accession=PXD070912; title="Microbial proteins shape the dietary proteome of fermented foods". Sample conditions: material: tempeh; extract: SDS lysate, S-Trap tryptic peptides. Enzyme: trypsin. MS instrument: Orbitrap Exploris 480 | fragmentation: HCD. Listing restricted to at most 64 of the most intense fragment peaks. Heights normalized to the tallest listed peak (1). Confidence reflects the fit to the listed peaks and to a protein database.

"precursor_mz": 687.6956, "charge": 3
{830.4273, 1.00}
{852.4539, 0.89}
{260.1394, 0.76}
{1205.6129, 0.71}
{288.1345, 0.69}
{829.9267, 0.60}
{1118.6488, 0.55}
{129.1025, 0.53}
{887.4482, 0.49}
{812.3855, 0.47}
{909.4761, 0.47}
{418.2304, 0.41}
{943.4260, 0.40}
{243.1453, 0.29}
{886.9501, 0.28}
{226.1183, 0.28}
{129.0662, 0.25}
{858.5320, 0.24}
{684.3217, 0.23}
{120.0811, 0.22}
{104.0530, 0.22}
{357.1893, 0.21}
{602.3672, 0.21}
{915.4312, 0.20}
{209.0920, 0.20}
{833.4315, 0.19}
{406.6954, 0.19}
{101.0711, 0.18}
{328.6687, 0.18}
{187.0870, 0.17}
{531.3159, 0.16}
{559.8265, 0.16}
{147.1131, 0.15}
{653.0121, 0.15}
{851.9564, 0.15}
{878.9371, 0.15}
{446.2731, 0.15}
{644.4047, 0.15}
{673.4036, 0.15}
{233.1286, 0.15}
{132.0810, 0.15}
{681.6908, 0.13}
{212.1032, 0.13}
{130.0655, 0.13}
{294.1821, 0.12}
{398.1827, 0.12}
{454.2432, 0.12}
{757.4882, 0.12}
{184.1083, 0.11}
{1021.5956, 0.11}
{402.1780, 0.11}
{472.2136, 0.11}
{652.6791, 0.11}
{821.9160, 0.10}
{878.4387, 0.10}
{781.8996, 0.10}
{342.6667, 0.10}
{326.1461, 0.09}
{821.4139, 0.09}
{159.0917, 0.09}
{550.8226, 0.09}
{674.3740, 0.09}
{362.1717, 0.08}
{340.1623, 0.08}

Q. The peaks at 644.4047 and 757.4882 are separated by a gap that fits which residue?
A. The difference is 113.0835, which corresponds to leucine or isoleucine (L/I), residue mass 113.0841.

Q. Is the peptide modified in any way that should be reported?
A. Yes, it carries carbamidomethylation on C3.

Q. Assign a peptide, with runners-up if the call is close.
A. NRC(+57.02)GPVQMPYTLLLPSSK
Probability: 0.99

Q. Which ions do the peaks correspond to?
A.
mz,ion
1118.65,y10
129.10,y1-H2O
887.45,y16-NH3^2
812.39,b7
418.23,y4
943.43,b8
858.53,y8
684.32,b6
104.05,Imm-M
915.43,a8
406.70,b7^2
101.07,Imm-Q
531.32,y5
559.83,y10^2
147.11,y1
644.40,y6
681.69,precursor-H2O^3
398.18,b7-NH3^2
757.49,y7
1021.60,y9
472.21,b8^2
342.67,b6^2
550.82,y10-H2O^2
362.17,int(PYT)

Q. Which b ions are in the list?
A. b6, b7 and b8.

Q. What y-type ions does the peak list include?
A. y1, y4, y5, y6, y7, y8, y9 and y10.

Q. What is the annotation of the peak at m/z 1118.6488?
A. mz=1118.6488; ion=y10; description=the last 10 residues (PYTLLLPSSK), charge 1+

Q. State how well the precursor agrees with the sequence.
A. m/z (calc) = 687.6922; error = +5.0 ppm.